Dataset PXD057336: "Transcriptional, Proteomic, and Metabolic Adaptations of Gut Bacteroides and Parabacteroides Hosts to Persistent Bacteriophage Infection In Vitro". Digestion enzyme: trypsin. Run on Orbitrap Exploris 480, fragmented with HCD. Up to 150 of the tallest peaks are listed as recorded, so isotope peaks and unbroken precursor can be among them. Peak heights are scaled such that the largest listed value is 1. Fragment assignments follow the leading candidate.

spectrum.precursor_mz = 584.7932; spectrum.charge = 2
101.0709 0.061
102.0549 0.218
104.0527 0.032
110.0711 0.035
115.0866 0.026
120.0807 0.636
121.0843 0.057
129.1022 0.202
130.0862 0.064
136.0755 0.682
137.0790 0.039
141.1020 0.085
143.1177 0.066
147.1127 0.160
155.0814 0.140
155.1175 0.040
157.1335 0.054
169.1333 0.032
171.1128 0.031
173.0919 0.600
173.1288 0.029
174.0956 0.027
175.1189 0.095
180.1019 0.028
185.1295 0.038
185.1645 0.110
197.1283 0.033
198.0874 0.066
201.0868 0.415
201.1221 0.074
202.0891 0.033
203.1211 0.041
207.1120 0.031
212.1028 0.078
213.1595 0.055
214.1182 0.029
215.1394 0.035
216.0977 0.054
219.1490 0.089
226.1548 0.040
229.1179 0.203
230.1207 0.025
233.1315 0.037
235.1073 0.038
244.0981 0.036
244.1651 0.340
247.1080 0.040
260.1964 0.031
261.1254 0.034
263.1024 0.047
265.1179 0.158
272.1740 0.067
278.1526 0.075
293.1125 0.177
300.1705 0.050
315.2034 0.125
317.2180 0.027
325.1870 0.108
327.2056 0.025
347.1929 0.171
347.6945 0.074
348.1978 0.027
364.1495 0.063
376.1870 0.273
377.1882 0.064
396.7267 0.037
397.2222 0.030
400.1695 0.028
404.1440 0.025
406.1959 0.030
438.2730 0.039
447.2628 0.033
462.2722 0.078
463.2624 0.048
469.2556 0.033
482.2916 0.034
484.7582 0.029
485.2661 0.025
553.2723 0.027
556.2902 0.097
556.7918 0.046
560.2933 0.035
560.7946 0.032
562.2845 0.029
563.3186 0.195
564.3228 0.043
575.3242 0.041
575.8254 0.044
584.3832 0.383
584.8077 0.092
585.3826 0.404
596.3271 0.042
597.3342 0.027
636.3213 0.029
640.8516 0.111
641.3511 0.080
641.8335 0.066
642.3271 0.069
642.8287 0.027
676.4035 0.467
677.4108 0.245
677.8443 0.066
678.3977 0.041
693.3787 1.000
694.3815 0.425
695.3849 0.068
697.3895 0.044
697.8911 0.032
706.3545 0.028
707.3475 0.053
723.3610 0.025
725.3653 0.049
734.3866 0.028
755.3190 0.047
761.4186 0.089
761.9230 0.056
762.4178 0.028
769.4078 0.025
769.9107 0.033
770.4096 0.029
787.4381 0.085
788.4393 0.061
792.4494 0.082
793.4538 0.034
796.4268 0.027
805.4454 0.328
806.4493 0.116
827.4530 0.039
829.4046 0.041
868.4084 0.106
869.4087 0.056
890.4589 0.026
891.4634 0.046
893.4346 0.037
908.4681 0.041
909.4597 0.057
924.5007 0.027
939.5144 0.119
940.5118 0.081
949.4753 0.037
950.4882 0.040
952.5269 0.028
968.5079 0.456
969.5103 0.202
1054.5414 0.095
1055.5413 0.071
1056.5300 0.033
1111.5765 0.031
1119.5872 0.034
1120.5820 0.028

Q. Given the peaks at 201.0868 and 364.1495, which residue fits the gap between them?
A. The residue mass of tyrosine (Y) is 163.0633, which matches the gap of 163.0627.

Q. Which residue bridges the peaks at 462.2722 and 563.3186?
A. Here the gap is 101.0464, a match for threonine (T) with its residue mass of 101.0477.

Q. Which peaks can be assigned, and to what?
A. Y immonium (136.0755); F immonium (120.0807); a2 (173.0919); y6 (676.4035); y8 (968.5079); b2 (201.0868); y2 (244.1651); y7 (805.4454); y6 isotope (677.4108); E immonium (102.0549); y1-H2O (129.1022); y8 isotope (969.5103); y5 (563.3186); int(EY) (293.1125); y1 (147.1127); int(EY-CO) (265.1179); y3 (315.2034); y7 isotope (806.4493); y7-H2O (787.4381); y4 (462.2722); y1-NH3 (130.0862); b3 (364.1495); y7-H2O isotope (788.4393); F immonium isotope (121.0843); y5 isotope (564.3228); y2-H2O (226.1548); Y immonium isotope (137.0790); int(LT) (215.1394); int(LT-H2O) (197.1283); b2 isotope (202.0891); int(YEL) (406.1959); y8 2+ (484.7582); a2 isotope (174.0956)

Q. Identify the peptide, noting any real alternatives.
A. AEYELTFAPK (prob. 0.90)

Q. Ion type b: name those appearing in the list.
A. b2 and b3.

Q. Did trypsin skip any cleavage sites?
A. No site was missed.

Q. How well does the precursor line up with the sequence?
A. Expected m/z 584.7979; deviation -8.0 ppm.

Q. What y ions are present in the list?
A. y1, y2, y3, y4, y5, y6, y7 and y8.